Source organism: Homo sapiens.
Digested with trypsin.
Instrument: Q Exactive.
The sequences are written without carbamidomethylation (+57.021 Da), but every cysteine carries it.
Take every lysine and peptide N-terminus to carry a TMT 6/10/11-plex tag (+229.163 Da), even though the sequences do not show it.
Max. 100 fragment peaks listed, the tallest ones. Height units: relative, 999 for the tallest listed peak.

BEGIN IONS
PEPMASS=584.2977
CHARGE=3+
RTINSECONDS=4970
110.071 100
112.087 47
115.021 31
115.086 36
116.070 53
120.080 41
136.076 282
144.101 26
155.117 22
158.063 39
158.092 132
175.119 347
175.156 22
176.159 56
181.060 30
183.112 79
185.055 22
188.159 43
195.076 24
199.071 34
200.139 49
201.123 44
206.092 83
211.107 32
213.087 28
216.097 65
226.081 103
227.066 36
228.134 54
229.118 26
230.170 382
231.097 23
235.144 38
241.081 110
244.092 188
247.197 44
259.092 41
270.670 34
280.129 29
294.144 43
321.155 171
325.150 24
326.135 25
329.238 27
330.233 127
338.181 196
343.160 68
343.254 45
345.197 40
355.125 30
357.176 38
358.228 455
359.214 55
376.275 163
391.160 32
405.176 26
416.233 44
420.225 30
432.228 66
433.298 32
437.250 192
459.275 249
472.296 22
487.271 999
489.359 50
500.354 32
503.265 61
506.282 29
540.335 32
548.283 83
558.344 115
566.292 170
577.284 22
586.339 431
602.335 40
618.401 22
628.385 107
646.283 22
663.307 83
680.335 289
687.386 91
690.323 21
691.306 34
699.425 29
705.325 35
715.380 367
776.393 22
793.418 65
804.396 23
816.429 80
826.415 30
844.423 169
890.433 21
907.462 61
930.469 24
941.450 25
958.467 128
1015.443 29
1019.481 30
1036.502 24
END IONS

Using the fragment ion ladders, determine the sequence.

Precursor: m/z 584.2977; charge: 3+; neutral mass: 1749.871 Da.

y series, C-terminal end first, starting from the mass of water plus a proton (19.018):
y1 175.119: +156.101 = R
y2 338.181: +163.062 = Y
y3 437.250: +99.069 = V
y4 566.292: +129.042 = E
y5 680.335: +114.043 = N
y6 793.418: +113.083 = L/I
y7 907.462: +114.044 = N
y8 1036.502: +129.040 = E
Intact peptide (MH+) less the final y ion: 714.38 = an unread stretch

b ions in order from the N-terminus, measured from a proton (1.007):
b1 358.228: +357.221 = Q with the terminal +229.16
b2 487.271: +129.043 = E
b3 586.339: +99.068 = V
b4 715.380: +129.041 = E
b5 844.423: +129.043 = E
b6 958.467: +114.044 = N

The peptide comes out as QEVEENLNEVYR, calculated mass 1749.874 Da. Telling L from I takes more than these masses.

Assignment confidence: 99%
Labelled peaks:
b2+: 487.271
b1+: 358.228
b3+: 586.339
whole tag: 230.170
b4+: 715.380
y1+: 175.119
y5+: 680.335
imm Y: 136.076
a2+: 459.275
y2+: 338.181
y3+: 437.250
int EN: 244.092
y2-NH3+: 321.155
y4+: 566.292
b5+: 844.423
y1-NH3+: 158.092
b6+: 958.467
a1+: 330.233
a3+: 558.344
int EE-H2O: 241.081
int EN-H2O: 226.081
a4+: 687.386
y5-NH3+: 663.307
y4-H2O+: 548.283
a5+: 816.429
int NEV: 343.160
y6+: 793.418
int EN-CO: 216.097
y7+: 907.462
int NL: 228.134
int NL-CO: 200.139
imm R-NH3: 112.087
int EV-CO: 201.123
int EE: 259.092
int ENL: 357.176
int EV-H2O: 211.107
y3-NH3+: 420.225
b5-H2O+: 826.415
y8-NH3+: 1019.481
int EV: 229.118
int NEV-H2O: 325.150
y8+: 1036.502
a6+: 930.469
int EE-CO: 231.097
y6-NH3+: 776.393
y7-NH3+: 890.433